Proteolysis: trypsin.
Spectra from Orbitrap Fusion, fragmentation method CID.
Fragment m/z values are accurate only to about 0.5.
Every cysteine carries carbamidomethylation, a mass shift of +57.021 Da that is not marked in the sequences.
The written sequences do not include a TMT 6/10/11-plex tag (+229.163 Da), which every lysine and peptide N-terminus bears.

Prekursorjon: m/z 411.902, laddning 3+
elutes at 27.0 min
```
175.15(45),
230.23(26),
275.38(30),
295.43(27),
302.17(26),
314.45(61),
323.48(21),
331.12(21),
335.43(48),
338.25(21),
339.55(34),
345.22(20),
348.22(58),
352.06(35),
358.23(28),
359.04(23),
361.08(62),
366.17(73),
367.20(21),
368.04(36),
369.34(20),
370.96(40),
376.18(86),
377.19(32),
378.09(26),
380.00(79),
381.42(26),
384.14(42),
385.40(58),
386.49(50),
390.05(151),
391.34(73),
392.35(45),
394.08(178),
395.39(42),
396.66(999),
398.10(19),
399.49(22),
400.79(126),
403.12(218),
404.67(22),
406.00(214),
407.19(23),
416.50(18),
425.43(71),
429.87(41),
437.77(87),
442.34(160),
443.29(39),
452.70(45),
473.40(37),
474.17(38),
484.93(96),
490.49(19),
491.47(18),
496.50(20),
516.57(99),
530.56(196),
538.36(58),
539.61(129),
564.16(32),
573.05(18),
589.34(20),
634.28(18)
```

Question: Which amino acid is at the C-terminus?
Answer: R (arginine).

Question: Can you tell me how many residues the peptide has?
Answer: Peptide length = 9 residues.

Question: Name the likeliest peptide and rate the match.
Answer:
1. YRGADGPLR (confidence 0.95)

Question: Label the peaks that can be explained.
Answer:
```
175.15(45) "y1",
230.23(26) "?",
275.38(30) "?",
295.43(27) "?",
302.17(26) "?",
314.45(61) "?",
323.48(21) "?",
331.12(21) "?",
335.43(48) "?",
338.25(21) "?",
339.55(34) "?",
345.22(20) "?",
348.22(58) "?",
352.06(35) "?",
358.23(28) "?",
359.04(23) "?",
361.08(62) "?",
366.17(73) "?",
367.20(21) "?",
368.04(36) "?",
369.34(20) "?",
370.96(40) "?",
376.18(86) "?",
377.19(32) "?",
378.09(26) "?",
380.00(79) "?",
381.42(26) "?",
384.14(42) "?",
385.40(58) "y3",
386.49(50) "?",
390.05(151) "?",
391.34(73) "?",
392.35(45) "?",
394.08(178) "?",
395.39(42) "?",
396.66(999) "b5^2+",
398.10(19) "?",
399.49(22) "?",
400.79(126) "?",
403.12(218) "?",
404.67(22) "?",
406.00(214) "prec-H2O^3+",
407.19(23) "?",
416.50(18) "?",
425.43(71) "?",
429.87(41) "?",
437.77(87) "?",
442.34(160) "y4",
443.29(39) "y4 isotope",
452.70(45) "?",
473.40(37) "?",
474.17(38) "?",
484.93(96) "?",
490.49(19) "?",
491.47(18) "?",
496.50(20) "?",
516.57(99) "?",
530.56(196) "b8^2+",
538.36(58) "?",
539.61(129) "?",
564.16(32) "?",
573.05(18) "?",
589.34(20) "?",
634.28(18) "?"
```

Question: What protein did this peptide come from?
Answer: Choline dehydrogenase, mitochondrial (CHDH, Q8NE62), residues 180 to 188.